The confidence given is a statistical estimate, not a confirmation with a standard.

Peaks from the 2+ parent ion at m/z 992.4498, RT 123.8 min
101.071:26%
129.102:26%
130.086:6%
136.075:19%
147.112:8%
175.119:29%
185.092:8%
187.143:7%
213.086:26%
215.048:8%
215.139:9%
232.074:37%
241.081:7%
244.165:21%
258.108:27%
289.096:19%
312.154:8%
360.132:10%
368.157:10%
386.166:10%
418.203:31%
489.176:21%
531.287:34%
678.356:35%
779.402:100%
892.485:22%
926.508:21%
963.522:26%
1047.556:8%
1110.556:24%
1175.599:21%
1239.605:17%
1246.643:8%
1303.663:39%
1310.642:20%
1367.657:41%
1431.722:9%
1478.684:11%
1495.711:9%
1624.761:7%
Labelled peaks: 101.07 [Imm-Q], 175.12 [y1], 187.14 [IT-CO internal], 215.14 [IT internal], 232.07 [b2], 258.11 [QE internal], 289.10 [C(cam)Q internal], 360.13 [b3], 368.16 [QEQ-H2O internal], 386.17 [QEQ internal], 418.20 [y3], 489.18 [b4], 531.29 [y4], 678.36 [y5], 779.40 [y6], 892.49 [y7], 963.52 [y8], 1110.56 [y9], 1175.60 [y10-CH4SO], 1239.61 [y10], 1246.64 [y11-CH4SO], 1303.66 [y12-CH4SO], 1310.64 [y11], 1367.66 [y12], 1431.72 [y13-CH4SO], 1478.68 [y13-NH3], 1495.71 [y13], 1624.76 [y14]
Potential peptides: {"AC(cam)QEQGAQ(deam)M(ox)AITFLNER": "99%"}
Formula: C81H130N24O30S2
Calculated monoisotopic mass: 1982.8826 Da
Precursor mass error: +1.2 ppm

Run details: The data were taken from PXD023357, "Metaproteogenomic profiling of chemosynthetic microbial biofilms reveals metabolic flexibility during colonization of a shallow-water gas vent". Recorded for this sample: organism: microbial mat metagenome (Epsilon- and Gammaproteobacteria); material: filamentous microbial biofilm; setting: shallow-water marine gas vent, about 3 m depth; extract: total protein, Laemmli buffer and urea, in-gel trypsin digest; method: label-free nanoLC-MS/MS, C18, Q Exactive HF, data-dependent acquisition. enzyme=trypsin.